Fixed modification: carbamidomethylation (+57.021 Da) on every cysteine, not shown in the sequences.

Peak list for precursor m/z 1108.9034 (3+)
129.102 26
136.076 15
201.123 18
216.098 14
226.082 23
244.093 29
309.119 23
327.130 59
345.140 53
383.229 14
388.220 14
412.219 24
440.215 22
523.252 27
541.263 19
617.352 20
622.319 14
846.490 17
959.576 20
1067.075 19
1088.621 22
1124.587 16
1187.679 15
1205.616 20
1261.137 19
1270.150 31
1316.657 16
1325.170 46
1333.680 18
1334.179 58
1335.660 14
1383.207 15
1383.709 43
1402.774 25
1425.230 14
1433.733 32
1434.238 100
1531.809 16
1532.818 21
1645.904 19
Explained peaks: y26(2+) (1434.238), b3-H2O (327.130), y24(2+) (1334.179), b3 (345.140), y24-H2O(2+) (1325.170), y25(2+) (1383.709), y23(2+) (1270.150), b2 (244.093), y1-H2O (129.102), y13 (1402.774), b2-H2O (226.082), b4-H2O (440.215), y9 (1088.621), y28-NH3(2+) (1532.818), y5 (617.352), y8 (959.576), b5-H2O (541.263), y23-H2O(2+) (1261.137), y20(2+) (1067.075), internal-TV (201.123), y7 (846.490), y21(2+) (1124.587), y14 (1531.809), y10 (1187.679), immonium Y (136.076), a2 (216.098), y26-H2O(2+) (1425.230)
Putative peptide: ENTITVQQYDSN[Deamidated]GTKLEGSAVEITKLDEIK
P(correct): 0.75
Other candidates: ENTITVQQYDSNGTKLEGSAVEITKLDEIK picked at isotope +1 (0.15)
Deamidation and a 13C precursor both add about 1 Da.
Neutral mass: 3323.688 Da

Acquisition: Sample origin: Borreliella burgdorferi. Sample conditions: run type: fraction series; strain: B31-5A4; extract: total proteome, high pH reversed-phase fractionation; fraction: fraction 13.